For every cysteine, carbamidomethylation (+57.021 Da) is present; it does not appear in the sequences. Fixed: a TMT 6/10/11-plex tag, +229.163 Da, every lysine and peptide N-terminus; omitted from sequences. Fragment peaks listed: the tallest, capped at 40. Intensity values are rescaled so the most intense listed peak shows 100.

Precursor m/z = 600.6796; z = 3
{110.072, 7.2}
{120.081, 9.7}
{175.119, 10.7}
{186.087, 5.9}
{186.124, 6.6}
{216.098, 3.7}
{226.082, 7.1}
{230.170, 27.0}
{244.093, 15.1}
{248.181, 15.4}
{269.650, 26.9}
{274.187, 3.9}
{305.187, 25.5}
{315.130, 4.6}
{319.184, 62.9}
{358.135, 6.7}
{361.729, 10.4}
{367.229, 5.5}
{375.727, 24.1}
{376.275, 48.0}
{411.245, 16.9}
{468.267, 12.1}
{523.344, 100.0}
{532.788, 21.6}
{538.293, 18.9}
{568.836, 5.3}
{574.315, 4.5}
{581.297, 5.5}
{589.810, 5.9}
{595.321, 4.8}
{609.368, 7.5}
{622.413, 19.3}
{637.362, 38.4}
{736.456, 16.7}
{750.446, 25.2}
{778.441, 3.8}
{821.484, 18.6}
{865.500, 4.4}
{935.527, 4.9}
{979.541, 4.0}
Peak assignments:
* 376.28 = y1
* 523.34 = y2
* 622.41 = y3
* 736.46 = y4
* 865.50 = y5
* 979.54 = y6
* 367.23 = b1
* 538.29 = b3
* 269.65 = b3(2+)
* 637.36 = b4
* 319.18 = b4(2+)
* 750.45 = b5
* 375.73 = b5(2+)
* 821.48 = b6
* 411.25 = b6(2+)
* 935.53 = b7
* 468.27 = b7(2+)
* 532.79 = b8(2+)
* 589.81 = b9(2+)
* 581.30 = b9-NH3(2+)
* 609.37 = a4
* 186.09 = AN internal
* 216.10 = NE-CO internal
* 226.08 = NE-H2O internal
* 244.09 = NE internal
* 315.13 = ANE internal
* 358.14 = NEN internal
* 110.07 = Imm-H
* 120.08 = Imm-F
* 230.17 = intact tag
Best candidate: HGNVLANENVFK
Match confidence: 0.99
Modifications: only the fixed ones; From protein: Class I SAM-dependent methyltransferase (E8L03_13100, A0ABX6NHS8); Location: 243-254; Taxon: Oceanidesulfovibrio marinus; Measured neutral mass: 1799.017 Da

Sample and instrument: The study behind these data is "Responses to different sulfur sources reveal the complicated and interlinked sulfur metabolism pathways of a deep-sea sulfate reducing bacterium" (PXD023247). The sample was taken from Oceanidesulfovibrio marinus. Experimental condition: run type: fraction series; strain: CS1; material: cells. Digest: trypsin. MS2 spectra: HCD, acquired on Q Exactive Plus.